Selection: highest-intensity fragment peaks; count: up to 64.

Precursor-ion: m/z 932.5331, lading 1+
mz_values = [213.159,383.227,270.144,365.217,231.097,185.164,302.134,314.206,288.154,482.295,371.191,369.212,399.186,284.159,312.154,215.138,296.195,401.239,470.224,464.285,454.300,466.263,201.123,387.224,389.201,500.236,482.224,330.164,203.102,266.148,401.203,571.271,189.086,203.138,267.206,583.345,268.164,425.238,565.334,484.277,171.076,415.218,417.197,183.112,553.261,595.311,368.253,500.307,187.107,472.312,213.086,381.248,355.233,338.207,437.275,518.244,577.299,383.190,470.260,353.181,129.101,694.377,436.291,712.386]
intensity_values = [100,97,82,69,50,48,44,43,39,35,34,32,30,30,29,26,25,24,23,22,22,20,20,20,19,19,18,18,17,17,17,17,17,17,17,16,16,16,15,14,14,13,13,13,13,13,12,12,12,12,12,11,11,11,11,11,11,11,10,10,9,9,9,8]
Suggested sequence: VLTSVTEAL
Estimated probability: 99%
Chemical formula: C41H73N9O15; Theoretical neutral mass: 931.5226 Da; Bond coverage: 5 of 8; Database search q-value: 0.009; Precursor neutral mass: 931.526 Da
Assignments: 185.164 a2 | 203.138 y2 | 213.159 b2 | 270.144 TSV-H2O internal | 288.154 TSV internal | 302.134 TEA internal | 312.154 VTE-H2O internal | 314.206 b3 | 330.164 VTE internal | 383.227 b4-H2O | 389.201 TSVT internal | 401.203 VTEA internal | 401.239 b4 | 415.218 y4-H2O | 417.197 SVTE internal | 472.312 a5 | 482.295 b5-H2O | 500.307 b5 | 583.345 b6-H2O | 712.386 b7-H2O

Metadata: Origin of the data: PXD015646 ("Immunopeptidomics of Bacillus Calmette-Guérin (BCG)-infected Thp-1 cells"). Conditions of this sample: organism: Homo sapiens infected with Mycobacterium bovis BCG; strain: THP-1; material: macrophage-like cells (PMA-differentiated); treatment: infection with BCG-GFP; extract: HLA class I-bound peptides (W6/32 immunoprecipitation); fraction: pooled odd HPLC fractions. No protease was used to prepare these peptides. The mass spectrometer was Orbitrap Fusion Lumos.